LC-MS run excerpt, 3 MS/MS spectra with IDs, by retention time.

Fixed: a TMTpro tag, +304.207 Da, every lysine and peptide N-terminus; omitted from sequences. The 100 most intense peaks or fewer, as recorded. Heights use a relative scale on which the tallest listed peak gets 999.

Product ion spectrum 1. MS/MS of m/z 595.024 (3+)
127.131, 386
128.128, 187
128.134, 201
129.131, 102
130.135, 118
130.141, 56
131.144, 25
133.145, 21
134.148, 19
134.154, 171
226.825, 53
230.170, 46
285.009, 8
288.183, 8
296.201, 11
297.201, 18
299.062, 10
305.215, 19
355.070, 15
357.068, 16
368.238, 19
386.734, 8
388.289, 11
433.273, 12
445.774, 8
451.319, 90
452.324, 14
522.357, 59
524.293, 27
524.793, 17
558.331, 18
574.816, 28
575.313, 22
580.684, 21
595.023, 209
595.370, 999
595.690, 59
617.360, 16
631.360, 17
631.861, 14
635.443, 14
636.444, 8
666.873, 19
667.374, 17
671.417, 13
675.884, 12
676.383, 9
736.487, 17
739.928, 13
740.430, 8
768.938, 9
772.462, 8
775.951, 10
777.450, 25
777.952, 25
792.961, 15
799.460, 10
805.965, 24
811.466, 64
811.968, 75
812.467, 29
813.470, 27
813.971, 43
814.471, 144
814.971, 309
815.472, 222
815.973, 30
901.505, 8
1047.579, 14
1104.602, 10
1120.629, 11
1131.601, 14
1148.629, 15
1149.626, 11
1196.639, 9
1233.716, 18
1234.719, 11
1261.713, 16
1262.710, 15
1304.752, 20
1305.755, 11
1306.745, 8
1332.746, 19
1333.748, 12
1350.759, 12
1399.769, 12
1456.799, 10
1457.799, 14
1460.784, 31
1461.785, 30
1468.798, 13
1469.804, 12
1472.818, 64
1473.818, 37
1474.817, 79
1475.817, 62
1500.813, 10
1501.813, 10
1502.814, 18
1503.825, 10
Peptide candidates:
1) NRITEETLAK (prob. 0.99)
Monoisotopic mass: 1782.0496 Da
Peaks accounted for:
mz,ion
451.319,y1 +K
522.357,y2 +A
635.443,y3 +L
736.487,y4 +T
433.273,y5^2 +E
288.183,b2^2 +NR
1047.579,b6
524.293,b6^2
1148.629,b7 +T
574.816,b7^2
1261.713,b8 +L
631.360,b8^2
1332.746,b9 +A
666.873,b9^2
558.331,b2-NH3
671.417,b3-NH3
772.462,b4-NH3
386.734,b4-NH3^2
901.505,b5-NH3
1131.601,b7-NH3
1120.629,a7
1233.716,a8
1304.752,a9
595.023,parent^3
305.215,tag ion
127.131,reporter ion
128.128,reporter ion
128.134,reporter ion
129.131,reporter ion
130.135,reporter ion
130.141,reporter ion
131.144,reporter ion
133.145,reporter ion
134.148,reporter ion
134.154,reporter ion
452.324,y1 isotope
524.793,b6^2 isotope
575.313,b7^2 isotope
631.861,b8^2 isotope
636.444,y3 isotope
667.374,b9^2 isotope
1149.626,b7 isotope
1234.719,a8 isotope
1262.710,b8 isotope
1305.755,a9 isotope
1333.748,b9 isotope

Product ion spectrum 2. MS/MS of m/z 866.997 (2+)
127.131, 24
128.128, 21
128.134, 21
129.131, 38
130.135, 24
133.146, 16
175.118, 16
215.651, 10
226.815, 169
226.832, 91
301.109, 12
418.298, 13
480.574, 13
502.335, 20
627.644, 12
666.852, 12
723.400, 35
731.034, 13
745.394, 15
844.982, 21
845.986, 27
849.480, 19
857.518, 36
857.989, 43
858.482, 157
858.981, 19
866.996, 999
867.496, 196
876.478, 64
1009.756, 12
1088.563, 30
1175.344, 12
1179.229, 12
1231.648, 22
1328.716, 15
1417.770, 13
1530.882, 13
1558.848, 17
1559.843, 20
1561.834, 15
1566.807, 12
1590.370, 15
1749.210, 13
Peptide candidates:
1) IARPDASSETLIR (prob. 0.99)
Monoisotopic mass: 1731.9804 Da
Peaks accounted for:
mz,ion
175.118,y1 +R
502.335,y4 +TLI
876.478,y8
1088.563,y10 +PD
418.298,b1 +I
857.518,b5
1231.648,b9
666.852,b10^2 +T
723.400,b11^2 +L
1558.848,b12 +I
1530.882,a12
857.989,parent-H2O^2
858.482,parent-NH3^2
866.996,parent^2
127.131,reporter ion
128.128,reporter ion
128.134,reporter ion
129.131,reporter ion
130.135,reporter ion
133.146,reporter ion
858.981,parent-NH3^2 isotope
867.496,parent^2 isotope
1559.843,b12 isotope

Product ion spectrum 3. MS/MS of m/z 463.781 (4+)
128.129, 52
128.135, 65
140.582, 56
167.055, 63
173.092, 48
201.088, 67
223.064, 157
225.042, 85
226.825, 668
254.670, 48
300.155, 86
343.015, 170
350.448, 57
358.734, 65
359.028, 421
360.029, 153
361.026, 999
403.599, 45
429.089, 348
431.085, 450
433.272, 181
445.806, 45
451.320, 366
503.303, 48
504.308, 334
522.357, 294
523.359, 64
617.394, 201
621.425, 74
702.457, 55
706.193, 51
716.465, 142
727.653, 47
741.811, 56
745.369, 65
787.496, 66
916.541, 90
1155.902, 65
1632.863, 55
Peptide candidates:
1) QAIVAEVSEVAK (prob. 0.99)
Monoisotopic mass: 1851.0963 Da
Peaks accounted for:
mz,ion
451.320,y1 +K
522.357,y2 +A
621.425,y3 +V
433.272,b1 +Q
504.308,b2 +A
617.394,b3 +I
716.465,b4 +V
787.496,b5 +A
916.541,b6 +E
300.155,internal VAE
128.129,reporter ion
128.135,reporter ion
523.359,y2 isotope

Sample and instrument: Peptides were generated by digestion with trypsin. Acquisition instrument: Orbitrap Fusion Lumos.